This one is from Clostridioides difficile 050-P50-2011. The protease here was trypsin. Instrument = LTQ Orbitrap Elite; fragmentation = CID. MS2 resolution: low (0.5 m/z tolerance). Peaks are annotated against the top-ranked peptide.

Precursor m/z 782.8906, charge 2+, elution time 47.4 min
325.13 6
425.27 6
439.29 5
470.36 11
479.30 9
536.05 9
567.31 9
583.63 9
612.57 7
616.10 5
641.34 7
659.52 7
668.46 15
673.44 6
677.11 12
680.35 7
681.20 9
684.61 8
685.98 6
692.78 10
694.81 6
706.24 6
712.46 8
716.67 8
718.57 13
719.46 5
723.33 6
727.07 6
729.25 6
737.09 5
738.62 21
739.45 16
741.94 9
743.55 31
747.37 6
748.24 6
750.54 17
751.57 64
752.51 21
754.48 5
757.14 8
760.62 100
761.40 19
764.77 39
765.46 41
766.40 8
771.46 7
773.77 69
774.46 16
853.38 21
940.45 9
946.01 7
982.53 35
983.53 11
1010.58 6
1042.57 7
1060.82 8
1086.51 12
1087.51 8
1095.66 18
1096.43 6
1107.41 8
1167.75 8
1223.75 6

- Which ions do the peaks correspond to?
  y4 at 479.30; y6 at 739.45; y7 at 853.38; y8 at 982.53; y9 at 1095.66; y11 at 1223.75; y11(2+) at 612.57; y12(2+) at 677.11; b5 at 470.36; b7 at 712.46; b10 at 1086.51; precursor-H2O(2+) at 773.77; y8 M+1 at 983.53; b10 M+1 at 1087.51

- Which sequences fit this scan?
  LVEGAIENM(ox)LNAM(ox)K
Match probability: 99%
Other possibilities: none close